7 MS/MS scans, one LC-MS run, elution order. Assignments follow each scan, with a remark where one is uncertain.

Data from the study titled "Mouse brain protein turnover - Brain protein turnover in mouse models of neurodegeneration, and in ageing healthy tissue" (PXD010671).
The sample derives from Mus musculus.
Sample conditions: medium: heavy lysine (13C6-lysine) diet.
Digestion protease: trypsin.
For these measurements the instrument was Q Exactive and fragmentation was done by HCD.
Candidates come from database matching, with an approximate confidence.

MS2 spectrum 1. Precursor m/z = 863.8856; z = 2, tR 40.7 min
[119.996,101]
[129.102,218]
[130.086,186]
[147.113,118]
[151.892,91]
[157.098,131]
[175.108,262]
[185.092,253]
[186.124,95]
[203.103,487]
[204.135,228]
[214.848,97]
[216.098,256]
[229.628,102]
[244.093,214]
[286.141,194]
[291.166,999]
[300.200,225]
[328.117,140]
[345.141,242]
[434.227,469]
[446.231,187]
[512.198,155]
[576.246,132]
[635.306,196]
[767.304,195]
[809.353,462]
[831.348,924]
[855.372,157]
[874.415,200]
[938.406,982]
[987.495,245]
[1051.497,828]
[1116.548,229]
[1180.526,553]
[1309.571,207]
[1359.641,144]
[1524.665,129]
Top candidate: TTTNEELEDM(ox)LE(me)SGK (80%); or TTTNEELE(me)DM(ox)LESGK (5%)
Matched peaks (first sequence): 129.102 y1-H2O, 130.086 y1-NH3, 147.113 y1, 175.108 a2, 185.092 b2-H2O, 186.124 y2-H2O, 203.103 b2, 204.135 y2, 216.098 internal-TN, 244.093 internal-NE, 286.141 b3-H2O, 291.166 y3, 345.141 internal-TNE, 434.227 y4, 855.372 p-NH3++, 874.415 y8-CH4SO, 938.406 y8, 987.495 y9-CH4SO, 1051.497 y9, 1116.548 y10-CH4SO, 1180.526 y10, 1309.571 y11, 1524.665 y13

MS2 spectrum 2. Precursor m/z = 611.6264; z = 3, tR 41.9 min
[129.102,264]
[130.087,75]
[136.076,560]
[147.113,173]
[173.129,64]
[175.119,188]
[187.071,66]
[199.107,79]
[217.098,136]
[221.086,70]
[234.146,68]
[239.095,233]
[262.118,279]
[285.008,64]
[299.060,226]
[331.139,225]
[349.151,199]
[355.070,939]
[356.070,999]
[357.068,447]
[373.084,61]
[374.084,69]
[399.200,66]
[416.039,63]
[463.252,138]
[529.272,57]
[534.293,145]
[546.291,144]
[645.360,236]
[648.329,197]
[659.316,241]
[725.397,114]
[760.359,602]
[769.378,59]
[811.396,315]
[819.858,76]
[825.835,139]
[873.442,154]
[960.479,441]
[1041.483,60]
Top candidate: (ac)-KFVEVM(ox)TEYNATQSK (70%)
Matched peaks: 129.102 y1-H2O, 130.087 y1-NH3, 136.076 Imm-Y, 147.113 y1, 234.146 y2, 349.151 internal-YNA, 463.252 y4, 529.272 b4-NH3, 534.293 y5, 546.291 b4, 645.360 b5, 648.329 y6, 811.396 y7, 1041.483 y9

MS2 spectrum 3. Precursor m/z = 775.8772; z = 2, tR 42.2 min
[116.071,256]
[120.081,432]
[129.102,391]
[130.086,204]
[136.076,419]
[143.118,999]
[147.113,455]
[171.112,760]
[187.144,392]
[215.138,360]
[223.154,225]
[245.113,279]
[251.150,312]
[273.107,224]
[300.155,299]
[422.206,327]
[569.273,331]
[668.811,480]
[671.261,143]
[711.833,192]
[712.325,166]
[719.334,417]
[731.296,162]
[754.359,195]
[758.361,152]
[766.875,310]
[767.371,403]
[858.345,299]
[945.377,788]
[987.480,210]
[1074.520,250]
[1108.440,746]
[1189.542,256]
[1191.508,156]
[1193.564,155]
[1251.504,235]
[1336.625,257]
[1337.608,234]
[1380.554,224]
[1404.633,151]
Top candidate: no peptide assigned

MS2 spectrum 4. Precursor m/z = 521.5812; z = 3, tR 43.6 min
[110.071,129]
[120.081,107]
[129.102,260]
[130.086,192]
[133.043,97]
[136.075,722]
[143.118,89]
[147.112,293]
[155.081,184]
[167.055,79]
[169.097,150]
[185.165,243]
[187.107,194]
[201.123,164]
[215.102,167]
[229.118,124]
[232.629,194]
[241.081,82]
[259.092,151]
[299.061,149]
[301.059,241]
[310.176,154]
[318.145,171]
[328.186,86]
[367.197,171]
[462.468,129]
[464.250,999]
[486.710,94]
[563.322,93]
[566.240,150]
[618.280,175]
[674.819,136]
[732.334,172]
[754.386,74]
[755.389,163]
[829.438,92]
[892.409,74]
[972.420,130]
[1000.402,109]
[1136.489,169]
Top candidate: VDLVDESGYVPGYK plus a sodium ion in place of a proton (+21.982 Da), site not determined (90%)
Matched peaks: 129.102 y1-H2O, 130.086 y1-NH3, 136.075 Imm-Y, 147.112 y1, 155.081 internal-PG, 187.107 a2, 201.123 internal-DL-CO, 215.102 b2, 229.118 internal-DL, 232.629 y4++, 310.176 y2, 318.145 internal-PGY, 328.186 b3, 367.197 y3, 464.250 y4, 563.322 y5, 618.280 y11++, 674.819 y12++, 732.334 y13++, 1136.489 y10

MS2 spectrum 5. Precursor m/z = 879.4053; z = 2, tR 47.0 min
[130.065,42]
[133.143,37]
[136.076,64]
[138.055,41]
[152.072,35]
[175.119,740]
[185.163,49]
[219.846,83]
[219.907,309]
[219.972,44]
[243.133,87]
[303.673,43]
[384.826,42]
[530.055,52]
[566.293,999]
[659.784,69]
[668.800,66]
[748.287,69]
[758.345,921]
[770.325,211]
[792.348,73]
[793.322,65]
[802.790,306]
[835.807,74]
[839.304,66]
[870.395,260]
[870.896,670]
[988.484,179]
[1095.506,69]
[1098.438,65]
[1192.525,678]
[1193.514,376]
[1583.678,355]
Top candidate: IEYNVEHAVDYVER and a sodium ion in place of a proton (+21.982 Da), position not fixed by the fragments (40%)
Matched peaks: 136.076 Imm-Y, 175.119 y1, 243.133 b2, 566.293 y4, 758.345 y12++, 770.325 b6, 792.348 b13++, 870.395 p-H2O++, 870.896 p-NH3++, 988.484 y8, 1192.525 b10

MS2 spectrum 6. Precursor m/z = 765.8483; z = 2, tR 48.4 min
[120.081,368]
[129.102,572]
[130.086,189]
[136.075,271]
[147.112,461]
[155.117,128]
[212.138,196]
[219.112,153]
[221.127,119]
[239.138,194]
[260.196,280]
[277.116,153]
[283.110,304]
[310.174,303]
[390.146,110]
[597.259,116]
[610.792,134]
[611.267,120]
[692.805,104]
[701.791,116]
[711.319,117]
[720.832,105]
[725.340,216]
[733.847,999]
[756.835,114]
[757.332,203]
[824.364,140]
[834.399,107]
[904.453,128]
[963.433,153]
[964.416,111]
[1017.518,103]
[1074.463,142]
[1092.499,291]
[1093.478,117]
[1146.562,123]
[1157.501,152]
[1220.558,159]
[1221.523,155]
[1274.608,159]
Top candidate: M(ox)YKEEGLNAFYK with a sodium ion in place of a proton (+21.982 Da); the site is not settled (40%)
Matched peaks: 120.081 Imm-F, 129.102 y1-H2O, 130.086 y1-NH3, 136.075 Imm-Y, 147.112 y1, 283.110 a2, 310.174 y2, 610.792 y10++, 611.267 b10++, 692.805 b11++, 733.847 p-CH4SO++, 756.835 p-H2O++, 757.332 p-NH3++, 1074.463 b9, 1092.499 y9, 1221.523 b10

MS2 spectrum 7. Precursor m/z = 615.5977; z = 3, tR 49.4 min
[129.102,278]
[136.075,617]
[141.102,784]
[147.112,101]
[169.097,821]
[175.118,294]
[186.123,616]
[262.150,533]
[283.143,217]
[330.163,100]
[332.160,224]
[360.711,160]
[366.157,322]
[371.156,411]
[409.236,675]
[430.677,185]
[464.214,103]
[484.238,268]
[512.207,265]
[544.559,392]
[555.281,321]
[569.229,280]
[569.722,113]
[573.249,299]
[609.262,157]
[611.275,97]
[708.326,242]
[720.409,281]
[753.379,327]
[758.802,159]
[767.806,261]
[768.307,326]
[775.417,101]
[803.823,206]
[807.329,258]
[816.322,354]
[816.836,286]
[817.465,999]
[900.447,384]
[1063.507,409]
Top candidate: NVPPGLDEYNPFSDSR + a calcium ion in place of two protons (+37.947 Da) (site open) (40%)
Matched peaks: 136.075 Imm-Y, 175.118 y1, 186.123 a2, 262.150 y2, 332.160 internal-PFS, 464.214 y4, 512.207 y13+++, 544.559 y14+++, 611.275 y5, 708.326 y6, 758.802 y13-H2O++, 767.806 y13++, 768.307 y13++ M+1, 807.329 y14-H2O++